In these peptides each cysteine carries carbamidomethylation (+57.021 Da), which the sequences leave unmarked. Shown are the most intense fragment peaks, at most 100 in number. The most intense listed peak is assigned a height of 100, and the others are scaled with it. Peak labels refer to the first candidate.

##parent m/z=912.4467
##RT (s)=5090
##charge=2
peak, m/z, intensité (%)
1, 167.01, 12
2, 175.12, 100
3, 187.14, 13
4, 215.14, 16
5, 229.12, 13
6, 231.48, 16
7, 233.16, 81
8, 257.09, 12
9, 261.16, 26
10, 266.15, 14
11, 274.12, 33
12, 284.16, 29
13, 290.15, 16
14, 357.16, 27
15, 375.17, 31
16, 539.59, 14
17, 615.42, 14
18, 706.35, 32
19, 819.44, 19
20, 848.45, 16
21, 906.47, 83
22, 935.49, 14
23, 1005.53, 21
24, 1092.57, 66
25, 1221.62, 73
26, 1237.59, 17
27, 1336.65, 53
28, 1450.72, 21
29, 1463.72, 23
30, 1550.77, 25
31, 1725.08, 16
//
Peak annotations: y1 +R 175.12; y2 +D 290.15; y6 706.35; y7 +L 819.44; y8 +S 906.47; y9 +V 1005.53; y10 +S 1092.57; y11 +E 1221.62; y12 +D 1336.65; y14 +TL 1550.77; b2 +LC 274.12; b3 +T 375.17; b3-H2O 357.16; TL-CO internal 187.14; TL internal 215.14; LD internal 229.12
Putative peptide: LCTLDESVSLATMIDR 0.99
Modifications: only the fixed ones; Formula: C75H130N20O28S2; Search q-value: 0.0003; Source protein: NIF3-like protein 1 (NIF3L1, Q9GZT8); Protein positions: 253-268; Residues the ladder does not order: L1-C2, A11-I14

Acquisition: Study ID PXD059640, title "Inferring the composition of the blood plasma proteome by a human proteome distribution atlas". Source species: Homo sapiens. Digestion of the proteins employed trypsin. The peptide ions were fragmented by HCD; the mass spectrometer was Q Exactive.